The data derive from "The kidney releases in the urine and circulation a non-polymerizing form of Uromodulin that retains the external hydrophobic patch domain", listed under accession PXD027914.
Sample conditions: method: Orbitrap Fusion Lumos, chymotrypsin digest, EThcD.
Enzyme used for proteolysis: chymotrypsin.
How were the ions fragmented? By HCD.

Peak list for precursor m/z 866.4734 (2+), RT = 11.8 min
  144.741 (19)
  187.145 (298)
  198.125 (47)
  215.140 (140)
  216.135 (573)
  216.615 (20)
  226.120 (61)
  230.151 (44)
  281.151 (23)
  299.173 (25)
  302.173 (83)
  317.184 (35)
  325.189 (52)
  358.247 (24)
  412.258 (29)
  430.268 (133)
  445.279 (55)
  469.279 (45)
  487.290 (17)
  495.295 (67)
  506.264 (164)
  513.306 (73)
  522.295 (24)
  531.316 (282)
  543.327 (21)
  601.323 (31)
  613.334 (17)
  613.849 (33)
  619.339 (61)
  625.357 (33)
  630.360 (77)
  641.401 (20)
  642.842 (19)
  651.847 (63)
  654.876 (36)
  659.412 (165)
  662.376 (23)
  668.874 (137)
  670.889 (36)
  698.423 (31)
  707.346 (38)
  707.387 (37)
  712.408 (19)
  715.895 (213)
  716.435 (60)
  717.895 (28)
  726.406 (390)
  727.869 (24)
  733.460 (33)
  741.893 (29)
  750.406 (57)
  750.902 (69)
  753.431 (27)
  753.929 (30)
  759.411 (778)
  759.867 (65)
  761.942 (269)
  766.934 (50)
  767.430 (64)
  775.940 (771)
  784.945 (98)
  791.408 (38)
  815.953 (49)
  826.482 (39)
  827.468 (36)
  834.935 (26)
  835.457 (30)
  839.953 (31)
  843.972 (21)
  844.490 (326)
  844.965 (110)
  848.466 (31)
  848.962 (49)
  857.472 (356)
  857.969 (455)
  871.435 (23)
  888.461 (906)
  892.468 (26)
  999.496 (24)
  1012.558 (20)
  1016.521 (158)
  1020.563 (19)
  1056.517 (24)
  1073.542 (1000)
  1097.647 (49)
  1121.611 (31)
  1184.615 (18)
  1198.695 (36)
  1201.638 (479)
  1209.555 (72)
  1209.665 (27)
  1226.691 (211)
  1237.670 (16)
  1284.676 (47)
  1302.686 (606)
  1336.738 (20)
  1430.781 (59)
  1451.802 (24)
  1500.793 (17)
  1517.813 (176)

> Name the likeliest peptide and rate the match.
TISKTKGQPREPQVY, probability 99%

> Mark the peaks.
187.145 → a2
198.125 → internal-QP-CO
215.140 → b2
216.135 → internal-SK
226.120 → internal-QP
230.151 → internal-KT
281.151 → y2
299.173 → internal-SKT-H2O
302.173 → b3
317.184 → internal-SKT
325.189 → internal-PQV
358.247 → internal-KTK
412.258 → b4-H2O
430.268 → b4
445.279 → internal-SKTK
506.264 → y4
513.306 → b5-H2O
531.316 → b5
601.323 → y10++
613.849 → b11++
641.401 → b6-H2O
642.842 → y11-H2O++
651.847 → y11++
659.412 → b6
662.376 → b12++
698.423 → b7-H2O
707.387 → y12-NH3++
715.895 → y12++
716.435 → b7
717.895 → b13-NH3++
726.406 → b13++
750.406 → y13-H2O++
750.902 → y13-NH3++
759.411 → y13++
766.934 → b14-H2O++
767.430 → b14-NH3++
775.940 → b14++
791.408 → y6
815.953 → y14++
826.482 → b8-H2O
827.468 → b8-NH3
844.490 → b8
857.472 → precursor-H2O++
857.969 → precursor-NH3++
871.435 → y7-NH3
888.461 → y7
999.496 → y8-NH3
1016.521 → y8
1056.517 → y9-NH3
1073.542 → y9
1097.647 → b10
1184.615 → y10-NH3
1198.695 → a11
1201.638 → y10
1209.665 → b11-NH3
1226.691 → b11
1284.676 → y11-H2O
1302.686 → y11
1430.781 → y12
1451.802 → b13
1500.793 → y13-NH3
1517.813 → y13

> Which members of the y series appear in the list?
y2, y4, y6, y7, y8, y9, y10, y11, y12, y13 and y14.

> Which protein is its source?
Immunoglobulin heavy constant gamma 2 (IGHG2, P01859), residues 214 to 228; number of other genes with the same peptide: 1.

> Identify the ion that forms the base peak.
What appears at m/z 1073.542 is y9, namely the last 9 residues (GQPREPQVY), charge 1+.

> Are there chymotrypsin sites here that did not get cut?
It has none.